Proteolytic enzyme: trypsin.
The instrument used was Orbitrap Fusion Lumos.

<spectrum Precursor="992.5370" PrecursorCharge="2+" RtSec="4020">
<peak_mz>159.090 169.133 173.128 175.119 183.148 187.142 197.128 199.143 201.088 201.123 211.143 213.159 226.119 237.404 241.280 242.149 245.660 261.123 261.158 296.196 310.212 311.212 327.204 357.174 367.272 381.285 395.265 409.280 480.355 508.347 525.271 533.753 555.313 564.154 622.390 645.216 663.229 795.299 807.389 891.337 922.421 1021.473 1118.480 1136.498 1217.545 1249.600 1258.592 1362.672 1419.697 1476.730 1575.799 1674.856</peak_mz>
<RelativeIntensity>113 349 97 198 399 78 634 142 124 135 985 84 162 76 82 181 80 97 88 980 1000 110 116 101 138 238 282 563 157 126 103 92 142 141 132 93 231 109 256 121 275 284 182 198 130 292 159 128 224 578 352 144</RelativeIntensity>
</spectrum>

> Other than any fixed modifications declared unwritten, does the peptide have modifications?
No.

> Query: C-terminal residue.
Lysine, written K.

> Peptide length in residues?
The peptide has 19 residues.

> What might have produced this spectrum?
LPVVVGGLLDVDCSEDIIK (confidence 0.99)

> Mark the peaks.
y(7) (807.389), y(8) (922.421), y(9) (1021.473), y(10) (1136.498), y(11) (1249.600), y(12) (1362.672), y(13) (1419.697), y(14) (1476.730), y(15) (1575.799), y(16) (1674.856), b(2) (211.143), b(3) (310.212), b(4) (409.280), b(5) (508.347), b(7) (622.390), a(2) (183.148), a(4) (381.285), a(5) (480.355), PV-CO internal (169.133), PV internal (197.128), VV internal (199.143), PVV internal (296.196), VGGL internal (327.204), PVVV internal (395.265)